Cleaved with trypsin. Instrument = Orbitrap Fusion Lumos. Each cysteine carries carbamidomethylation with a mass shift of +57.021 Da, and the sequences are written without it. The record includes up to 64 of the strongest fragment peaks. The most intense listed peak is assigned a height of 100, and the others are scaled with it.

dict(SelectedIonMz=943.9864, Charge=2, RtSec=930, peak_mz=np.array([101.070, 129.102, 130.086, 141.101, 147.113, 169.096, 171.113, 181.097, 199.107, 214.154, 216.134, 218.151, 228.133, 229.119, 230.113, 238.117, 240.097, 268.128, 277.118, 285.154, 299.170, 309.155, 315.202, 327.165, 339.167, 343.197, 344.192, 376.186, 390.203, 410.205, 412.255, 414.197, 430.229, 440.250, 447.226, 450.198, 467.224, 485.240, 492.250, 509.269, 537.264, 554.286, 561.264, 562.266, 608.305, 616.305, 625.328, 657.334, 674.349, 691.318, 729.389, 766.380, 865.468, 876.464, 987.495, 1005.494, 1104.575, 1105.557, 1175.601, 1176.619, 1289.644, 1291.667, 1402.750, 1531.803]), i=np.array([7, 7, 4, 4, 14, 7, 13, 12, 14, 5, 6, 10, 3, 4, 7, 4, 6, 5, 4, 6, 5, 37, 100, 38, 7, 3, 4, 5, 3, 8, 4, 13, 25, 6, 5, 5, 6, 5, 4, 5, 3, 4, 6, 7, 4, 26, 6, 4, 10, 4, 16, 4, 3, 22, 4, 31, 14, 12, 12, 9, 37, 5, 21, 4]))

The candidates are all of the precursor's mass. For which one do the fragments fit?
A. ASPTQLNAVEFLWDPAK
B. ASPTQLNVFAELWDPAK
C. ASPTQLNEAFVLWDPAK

Option: A; peptide: ASPTQLNAVEFLWDPAK.

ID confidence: almost certain
Peaks accounted for: {"y1": 147.113, "y2": 218.151, "y3": 315.202, "y4": 430.229, "y5": 616.305, "y6": 729.389, "y7": 876.464, "y8": 1005.494, "y9": 1104.575, "y10": 1175.601, "y11": 1289.644, "y12": 1402.750, "b5": 485.240, "y1-H2O": 129.102, "y1-NH3": 130.086, "y8-H2O": 987.495, "b3-H2O": 238.117, "b4-H2O": 339.167, "b5-H2O": 467.224, "b8-NH3": 766.380, "a3": 228.133, "PA-CO internal": 141.101, "PA internal": 169.096, "AV internal": 171.113, "PT-H2O internal": 181.097, "PT internal": 199.107, "VE internal": 229.119, "TQ internal": 230.113, "EF internal": 277.118, "NAV internal": 285.154, "LNA internal": 299.170, "PTQ-H2O internal": 309.155, "PTQ internal": 327.165, "TQL internal": 343.197, "VEF internal": 376.186, "EFL internal": 390.203, "SPTQ internal": 414.197, "PTQL internal": 440.250, "AVEF internal": 447.226, "FLWD internal": 562.266, "PTQLNA internal": 625.328, "imm(Q)": 101.070}